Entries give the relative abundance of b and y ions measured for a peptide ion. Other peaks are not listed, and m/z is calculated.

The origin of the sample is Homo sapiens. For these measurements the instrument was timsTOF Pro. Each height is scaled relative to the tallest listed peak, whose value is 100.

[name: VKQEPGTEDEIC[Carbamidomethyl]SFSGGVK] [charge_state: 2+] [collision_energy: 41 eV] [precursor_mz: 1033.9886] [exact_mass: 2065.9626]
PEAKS
356.229:100% (b3)
681.357:79% (y7)
740.394:70% (b7)
485.272:63% (b4)
984.463:60% (b9)
841.387:47% (y8)
1113.506:47% (b10)
1582.705:26% (y15)
582.325:23% (b5)
1083.514:23% (y10)

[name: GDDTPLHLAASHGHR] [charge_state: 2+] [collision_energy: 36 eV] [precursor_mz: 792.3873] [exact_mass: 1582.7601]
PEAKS
735.365:100% (y7)
288.083:92% (b3)
985.507:71% (y9)
486.183:55% (b5)
848.449:52% (y8)
849.410:49% (b8)
593.290:46% (y5)
664.327:45% (y6)
599.267:42% (b6)
506.258:41% (y4)
736.326:36% (b7)
312.178:23% (y2)
920.447:22% (b9)
389.130:20% (b4)
1078.516:12% (b11)
369.199:10% (y3)
991.484:10% (b10)
1272.597:10% (b13)

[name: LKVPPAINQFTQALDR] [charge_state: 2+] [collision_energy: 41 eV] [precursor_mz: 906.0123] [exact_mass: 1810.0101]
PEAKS
341.255:100% (b3)
1092.543:55% (y9)
242.186:53% (b2)
703.373:46% (y6)
438.307:43% (b4)
833.524:39% (b8)
290.146:37% (y2)
850.442:34% (y7)
602.326:31% (y5)
474.267:29% (y4)
606.397:28% (b6)
1373.717:23% (y12)
719.481:20% (b7)
1470.770:18% (y13)
961.583:17% (b9)
1276.664:16% (y11)
978.500:8% (y8)
1205.627:7% (y10)

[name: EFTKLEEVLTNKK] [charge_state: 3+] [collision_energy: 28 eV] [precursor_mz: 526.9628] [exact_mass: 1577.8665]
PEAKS
603.382:100% (y5)
490.298:75% (y4)
389.251:40% (y3)
877.430:35% (b7)
416.250:31% (y7++)
275.208:30% (y2)
702.451:27% (y6)
302.195:22% (y5++)
277.118:20% (b2)
506.261:19% (b4)
378.166:17% (b3)
960.536:16% (y8)
651.885:14% (y11++)
976.499:14% (b8)
537.314:14% (y9++)
1073.620:14% (y9)
725.419:13% (y12++)
748.388:13% (b6)
351.729:13% (y6++)
831.493:13% (y7)
374.697:12% (b6++)
619.345:11% (b5)
601.361:5% (y10++)

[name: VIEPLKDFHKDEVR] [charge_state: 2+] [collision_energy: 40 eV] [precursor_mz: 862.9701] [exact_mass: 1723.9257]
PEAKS
1045.506:100% (y8)
403.230:91% (y3)
213.160:78% (b2)
439.255:52% (b4)
646.352:52% (y5)
795.461:51% (b7)
1173.601:51% (y9)
342.202:45% (b3)
930.479:45% (y7)
552.339:40% (b5)
942.529:39% (b8)
518.257:36% (y4)
274.187:29% (y2)
1322.710:29% (b11)
783.411:28% (y6)
1383.738:26% (y11)
680.434:25% (b6)
1286.685:11% (y10)

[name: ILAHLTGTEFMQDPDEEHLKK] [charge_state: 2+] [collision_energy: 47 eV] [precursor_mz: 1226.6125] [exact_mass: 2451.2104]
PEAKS
435.271:100% (b4)
388.292:85% (y3)
649.403:75% (b6)
654.393:66% (y5)
995.516:36% (y8)
1516.710:36% (y12)
783.436:34% (y6)
1457.709:21% (b13)
548.355:20% (b5)
525.351:18% (y4)

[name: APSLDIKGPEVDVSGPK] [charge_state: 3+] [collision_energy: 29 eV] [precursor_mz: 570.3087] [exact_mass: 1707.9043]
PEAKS
770.914:100% (y15++)
244.166:71% (y2)
984.500:63% (y10)
613.343:57% (y12++)
388.219:55% (y4)
727.398:41% (y14++)
554.306:40% (b11++)
301.187:38% (y3)
701.383:35% (y7)
819.441:30% (y16++)
504.772:27% (b10++)
464.243:25% (y9++)
556.801:25% (y11++)
602.314:25% (y6)
611.819:24% (b12++)
492.753:22% (y10++)
256.129:16% (b3)
1112.595:15% (y11)
484.240:15% (b5)
487.287:15% (y5)
782.441:15% (b8)
597.324:13% (b6)
927.478:12% (y9)
670.856:8% (y13++)
830.425:6% (y8)

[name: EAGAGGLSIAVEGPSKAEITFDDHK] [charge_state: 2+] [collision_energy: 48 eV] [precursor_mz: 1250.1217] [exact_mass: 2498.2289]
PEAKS
284.172:100% (y2)
643.305:67% (b8)
556.273:53% (b7)
1055.537:53% (b12)
514.226:42% (y4)
762.342:38% (y6)
827.426:36% (b10)
875.426:17% (y7)
926.494:17% (b11)
1075.505:15% (y9)

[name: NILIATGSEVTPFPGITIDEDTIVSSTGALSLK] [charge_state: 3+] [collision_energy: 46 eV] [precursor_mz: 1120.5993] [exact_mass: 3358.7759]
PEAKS
454.302:100% (b4)
1099.599:89% (b11)
863.483:86% (y9)
525.340:75% (b5)
531.350:74% (y5)
1131.099:73% (y22++)
776.451:69% (y8)
962.552:66% (y10)
626.387:61% (b6)
341.218:60% (b3)
588.372:58% (y6)
347.229:53% (y3)
899.483:49% (b9)
1176.683:46% (y12)
1291.710:46% (y13)
998.552:45% (b10)
1295.679:39% (y25++)
460.313:38% (y4)
1082.573:36% (y21++)
683.409:28% (b7)
1181.623:26% (y23++)
1196.652:22% (b12)
689.419:20% (y7)
770.441:13% (b8)
1009.039:10% (y20++)
1075.636:10% (y11)

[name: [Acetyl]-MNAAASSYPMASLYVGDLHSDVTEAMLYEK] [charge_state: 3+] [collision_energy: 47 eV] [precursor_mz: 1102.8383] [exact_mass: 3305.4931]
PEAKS
430.175:100% (b4)
359.138:63% (b3)
288.101:42% (b2)
501.213:42% (b5)
1042.006:32% (y18++)
1235.087:32% (y22++)
588.245:31% (b6)
985.464:22% (y17++)
1439.170:22% (y26++)
1083.539:21% (y9)
439.219:17% (y3)
711.832:17% (y12++)
1121.041:17% (y20++)
854.398:16% (y15++)
1085.522:16% (y19++)
552.303:13% (y4)
883.423:12% (y7)
276.155:11% (y2)
1285.598:9% (y11)
1360.135:9% (y24++)
1403.651:9% (y25++)
1474.688:5% (y27++)
1198.566:4% (y10)
675.277:4% (b7)
683.343:4% (y5)
1186.561:4% (y21++)
1316.619:4% (y23++)

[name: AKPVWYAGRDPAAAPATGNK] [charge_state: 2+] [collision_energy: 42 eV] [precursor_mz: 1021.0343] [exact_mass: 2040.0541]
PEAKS
261.156:100% (y2)
587.315:65% (y6)
873.462:49% (b8)
897.479:28% (y10)
658.352:13% (y7)
1144.590:12% (b10)

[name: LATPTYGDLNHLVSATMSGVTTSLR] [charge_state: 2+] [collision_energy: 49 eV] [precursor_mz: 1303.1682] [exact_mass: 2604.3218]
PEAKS
375.235:100% (y3)
820.452:92% (y8)
577.330:75% (y5)
476.283:62% (y4)
1052.541:48% (y10)
951.493:47% (y9)
1395.727:42% (b13)
1183.574:38% (b11)
676.399:34% (y6)
286.176:22% (b3)
819.388:17% (b8)
1210.610:17% (y12)
1296.658:16% (b12)

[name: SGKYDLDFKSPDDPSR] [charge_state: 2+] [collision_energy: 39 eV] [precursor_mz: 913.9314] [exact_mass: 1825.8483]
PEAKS
359.204:100% (y3)
474.231:62% (y4)
779.357:41% (b7)
273.156:39% (b3)
589.258:30% (y5)
1141.552:28% (b10)
1054.520:26% (b9)
901.437:26% (y8)
664.330:25% (b6)
551.246:19% (b5)
1391.644:17% (y12)
1468.659:16% (b13)
1048.506:16% (y9)
773.342:15% (y7)
926.425:15% (b8)
1163.533:13% (y10)
1276.617:11% (y11)
686.310:10% (y6)
436.219:7% (b4)
1353.632:5% (b12)

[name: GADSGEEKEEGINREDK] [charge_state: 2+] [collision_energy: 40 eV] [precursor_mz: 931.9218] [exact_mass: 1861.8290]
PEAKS
646.231:100% (b7)
661.326:41% (y5)
831.432:41% (y7)
1089.433:39% (b11)
960.474:37% (y8)
244.093:33% (b3)
1217.612:29% (y10)
1089.517:28% (y9)